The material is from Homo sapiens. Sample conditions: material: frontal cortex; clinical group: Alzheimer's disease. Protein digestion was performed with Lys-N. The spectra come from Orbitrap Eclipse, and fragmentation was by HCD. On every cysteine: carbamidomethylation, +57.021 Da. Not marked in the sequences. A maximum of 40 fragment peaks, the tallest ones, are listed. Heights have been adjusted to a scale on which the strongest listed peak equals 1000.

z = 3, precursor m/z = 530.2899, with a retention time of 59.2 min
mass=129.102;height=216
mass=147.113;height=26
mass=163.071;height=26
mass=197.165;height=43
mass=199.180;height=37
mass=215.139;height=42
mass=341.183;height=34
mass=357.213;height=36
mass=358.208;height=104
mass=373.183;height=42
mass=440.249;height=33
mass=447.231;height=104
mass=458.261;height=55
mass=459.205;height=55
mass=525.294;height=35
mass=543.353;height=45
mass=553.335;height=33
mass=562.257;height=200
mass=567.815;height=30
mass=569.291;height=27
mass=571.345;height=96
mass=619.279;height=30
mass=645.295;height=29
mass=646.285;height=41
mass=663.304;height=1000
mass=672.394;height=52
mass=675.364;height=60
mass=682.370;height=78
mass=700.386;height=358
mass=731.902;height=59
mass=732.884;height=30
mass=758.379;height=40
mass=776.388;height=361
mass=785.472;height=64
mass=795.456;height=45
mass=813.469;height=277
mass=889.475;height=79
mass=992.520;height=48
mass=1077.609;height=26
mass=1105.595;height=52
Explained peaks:
163.071	y2
447.231	y4
562.257	y5
663.304	y6
776.388	y7
889.475	y8
357.213	b3
458.261	b4
571.345	b5
700.386	b6
813.469	b7
645.295	y6-H2O
646.285	y6-NH3
758.379	y7-H2O
440.249	b4-H2O
553.335	b5-H2O
682.370	b6-H2O
795.456	b7-H2O
543.353	a5
672.394	a6
785.472	a7
215.139	internal TI
373.183	internal TDR
459.205	internal DTIE
Possible peptides:
  KIDTIEIITDRQSG: secure, 99%
Theoretical neutral mass: 1587.8468 Da
Mass error: +0.7 ppm
Explained intensity: 79%
Bonds covered: 9 of 13
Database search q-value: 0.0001
From protein: Heterogeneous nuclear ribonucleoproteins A2/B1 (HNRNPA2B1, P22626)
Position in protein: 137-150
Protein's organism: Homo sapiens
Measured neutral mass: 1587.848 Da